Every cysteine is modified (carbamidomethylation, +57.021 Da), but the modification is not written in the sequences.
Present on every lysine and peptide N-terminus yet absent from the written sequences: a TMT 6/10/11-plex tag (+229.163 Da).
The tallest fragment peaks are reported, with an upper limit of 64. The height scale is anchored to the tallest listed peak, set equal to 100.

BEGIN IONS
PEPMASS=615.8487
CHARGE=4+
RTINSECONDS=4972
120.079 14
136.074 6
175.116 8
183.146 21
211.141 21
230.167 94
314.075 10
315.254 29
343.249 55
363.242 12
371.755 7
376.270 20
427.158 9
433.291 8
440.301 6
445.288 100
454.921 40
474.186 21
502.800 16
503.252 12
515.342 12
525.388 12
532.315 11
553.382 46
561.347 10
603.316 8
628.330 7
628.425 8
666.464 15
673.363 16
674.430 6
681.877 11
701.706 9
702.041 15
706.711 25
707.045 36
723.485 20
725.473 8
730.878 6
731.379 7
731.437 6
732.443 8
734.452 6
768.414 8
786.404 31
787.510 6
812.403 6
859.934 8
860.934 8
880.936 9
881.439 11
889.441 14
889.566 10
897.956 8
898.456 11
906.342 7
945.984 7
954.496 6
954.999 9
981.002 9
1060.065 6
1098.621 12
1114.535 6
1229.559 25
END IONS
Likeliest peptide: LPLLGPYDSRDDFPLRK (confidence 0.99)
Elemental formula: C108[13C]8H184N26[15N]2O30
Error: -11.6 ppm
Matched intensity: 79%
Backbone bonds with an ion: 10 of 16
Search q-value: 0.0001
Observed mass: 2459.366 Da
Annotation: y5²⁺ (445.288); intact tag (230.167); b1 (343.249); b3 (553.382); y9³⁺ (454.921); y16³⁺+i (707.045); b12²⁺ (786.404); a1 (315.254); y16³⁺ (706.711); internal-PL-CO (183.146); internal-PL (211.141); internal-DSRD (474.186); y1 (376.270); b5 (723.485); y6²⁺ (502.800); y9-NH3²⁺ (673.363); b4 (666.464); y13-NH3²⁺ (889.441); imm. F (120.079); y2-NH3 (515.342); y4-NH3²⁺ (363.242); a3 (525.388); b8 (1098.621); y13²⁺+i (898.456); y9²⁺ (681.877); y5 (889.566); y14²⁺+i (954.999); y4-NH3 (725.473); y3-NH3 (628.425); y13²⁺ (897.956); y12-NH3²⁺ (860.934); b13²⁺ (859.934); y14-NH3²⁺ (945.984); y4²⁺ (371.755); y10-NH3²⁺+i (731.379); b2 (440.301); y11-NH3²⁺ (812.403); y14²⁺ (954.496); y10-NH3²⁺ (730.878); imm. Y (136.074)

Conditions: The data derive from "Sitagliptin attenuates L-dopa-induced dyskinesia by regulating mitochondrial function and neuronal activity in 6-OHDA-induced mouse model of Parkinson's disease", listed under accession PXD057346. This sample is of Mus musculus origin. Digestion of the proteins employed trypsin. Acquired on Orbitrap Exploris 240 with HCD.